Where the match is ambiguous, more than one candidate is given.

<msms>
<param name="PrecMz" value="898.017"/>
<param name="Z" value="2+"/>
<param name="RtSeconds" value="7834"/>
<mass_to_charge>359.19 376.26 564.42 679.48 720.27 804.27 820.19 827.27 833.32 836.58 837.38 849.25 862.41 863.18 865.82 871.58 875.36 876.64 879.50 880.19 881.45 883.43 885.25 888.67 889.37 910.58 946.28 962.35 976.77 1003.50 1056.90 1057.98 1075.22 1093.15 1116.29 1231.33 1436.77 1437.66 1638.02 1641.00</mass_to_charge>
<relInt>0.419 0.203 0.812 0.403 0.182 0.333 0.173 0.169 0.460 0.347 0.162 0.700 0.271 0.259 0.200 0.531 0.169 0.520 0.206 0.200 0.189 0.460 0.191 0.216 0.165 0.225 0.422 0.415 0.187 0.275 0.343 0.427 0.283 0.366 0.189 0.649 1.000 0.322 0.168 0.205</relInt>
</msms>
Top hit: [TMT6plex]-EPTYLLGIDTSK[TMT6plex], probability 0.99
Modified residues: a TMT 6/10/11-plex tag on the N-terminus and a TMT 6/10/11-plex tag on K12; Theoretical neutral mass: 1794.0181 Da; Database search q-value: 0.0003; Protein match: WD repeat-containing protein 89 (WDR89, Q96FK6); Protein positions: 22-33; Species: Homo sapiens
Identified fragments:
y1	376.26
y3	564.42
y4	679.48
y6	849.25
y7	962.35
y11	1436.77
b1	359.19
b4	720.27
b5	833.32
b6	946.28
b7	1003.50
b8	1116.29
b9	1231.33
parent-H2O²⁺	888.67
y11 isotope	1437.66

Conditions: The biological material was derived from Homo sapiens. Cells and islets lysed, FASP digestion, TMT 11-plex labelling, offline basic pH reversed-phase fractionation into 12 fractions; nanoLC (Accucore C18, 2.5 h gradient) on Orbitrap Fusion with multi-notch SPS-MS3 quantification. Experimental condition: run type: fraction series; material: hiPSC-derived pancreatic endocrine cells and adult pancreatic islets (mixed in TMT pool); extract: basic pH reversed-phase peptide fraction. Protein digestion was performed with trypsin. Note that the data were acquired on Orbitrap Fusion with CID fragmentation. The fragment scans are low resolution (about ±0.5 m/z).